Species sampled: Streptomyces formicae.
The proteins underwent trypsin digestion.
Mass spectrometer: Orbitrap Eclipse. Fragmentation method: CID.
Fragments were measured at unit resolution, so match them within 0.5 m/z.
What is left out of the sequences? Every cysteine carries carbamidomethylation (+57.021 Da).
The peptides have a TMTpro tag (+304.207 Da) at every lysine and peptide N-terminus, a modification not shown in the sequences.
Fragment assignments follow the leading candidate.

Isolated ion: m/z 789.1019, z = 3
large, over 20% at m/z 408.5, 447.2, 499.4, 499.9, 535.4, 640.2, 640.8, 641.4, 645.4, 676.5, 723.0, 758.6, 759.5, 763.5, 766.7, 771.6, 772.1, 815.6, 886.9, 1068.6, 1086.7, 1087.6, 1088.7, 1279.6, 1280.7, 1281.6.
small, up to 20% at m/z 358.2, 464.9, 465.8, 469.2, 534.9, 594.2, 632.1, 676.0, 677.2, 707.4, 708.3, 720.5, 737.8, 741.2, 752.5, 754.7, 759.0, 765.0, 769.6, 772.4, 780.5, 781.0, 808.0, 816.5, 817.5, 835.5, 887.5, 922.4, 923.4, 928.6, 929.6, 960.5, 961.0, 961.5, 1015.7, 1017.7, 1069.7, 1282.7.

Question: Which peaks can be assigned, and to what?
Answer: y11^2 640.8; b5 758.6; b9 1086.7; b9-H2O 1068.6; b4 645.4; y11 1279.6; b6 815.6; y4 447.2; y6 707.4; b7 928.6; y5 594.2; b8 1015.7; b9-H2O iso1 1069.7; y8 922.4; y12^2 676.0; y7 835.5; b7 iso1 929.6

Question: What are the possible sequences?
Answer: LAGVLGLSAPM(ox)LSQLM(ox)SGQR
Confidence: 0.99

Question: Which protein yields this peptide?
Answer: Putative DNA-binding protein (KY5_4075c, A0A291QCA2), residues 42 to 61.

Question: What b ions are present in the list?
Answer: b4, b5, b6, b7, b8 and b9.